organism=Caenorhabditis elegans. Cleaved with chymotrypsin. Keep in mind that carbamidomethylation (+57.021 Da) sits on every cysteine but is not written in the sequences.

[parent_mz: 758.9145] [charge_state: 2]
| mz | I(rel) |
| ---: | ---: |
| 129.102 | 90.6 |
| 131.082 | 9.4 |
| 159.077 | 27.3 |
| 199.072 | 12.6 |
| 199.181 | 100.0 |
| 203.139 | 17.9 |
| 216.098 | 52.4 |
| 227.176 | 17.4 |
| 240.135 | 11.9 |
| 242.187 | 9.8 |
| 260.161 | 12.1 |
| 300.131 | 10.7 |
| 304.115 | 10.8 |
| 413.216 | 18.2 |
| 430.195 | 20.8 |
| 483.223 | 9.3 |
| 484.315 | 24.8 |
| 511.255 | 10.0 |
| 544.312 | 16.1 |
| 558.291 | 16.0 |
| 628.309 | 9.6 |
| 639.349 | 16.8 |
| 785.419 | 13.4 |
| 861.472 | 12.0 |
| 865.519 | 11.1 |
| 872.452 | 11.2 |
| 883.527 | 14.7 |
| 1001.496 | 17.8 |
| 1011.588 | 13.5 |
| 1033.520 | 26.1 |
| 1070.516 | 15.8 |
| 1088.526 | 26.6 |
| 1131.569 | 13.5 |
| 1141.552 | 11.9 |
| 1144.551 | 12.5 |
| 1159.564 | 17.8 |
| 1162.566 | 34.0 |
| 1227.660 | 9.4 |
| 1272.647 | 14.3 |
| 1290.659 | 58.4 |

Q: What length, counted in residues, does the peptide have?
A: Number of residues: 15.

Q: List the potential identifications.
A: LIKEGDKVGASESAL (confidence 99%)

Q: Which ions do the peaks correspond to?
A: a2 = 199.18 | y13 = 1290.66 | internal GAS = 216.10 | y12 = 1162.57 | internal AS = 159.08 | y11 = 1033.52 | b4 = 484.32 | internal KEGD = 430.20 | y2 = 203.14 | b2 = 227.18 | b8 = 883.53 | y13-H2O = 1272.65 | b10 = 1011.59 | y12-H2O = 1144.55 | y9 = 861.47 | b8-H2O = 865.52 | internal SES = 304.12 | internal IK = 242.19 | internal AS-CO = 131.08 | b12 = 1227.66

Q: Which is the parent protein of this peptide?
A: Large ribosomal subunit protein uL10 (rplp-0, Q93572), residues 160 to 174.

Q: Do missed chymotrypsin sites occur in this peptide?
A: Count: 1. Location: after L1.

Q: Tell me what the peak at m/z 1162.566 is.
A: m/z 1162.566 = y12; the last 12 residues (EGDKVGASESAL), charge 1+.

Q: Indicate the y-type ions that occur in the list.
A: y2, y9, y11, y12 and y13.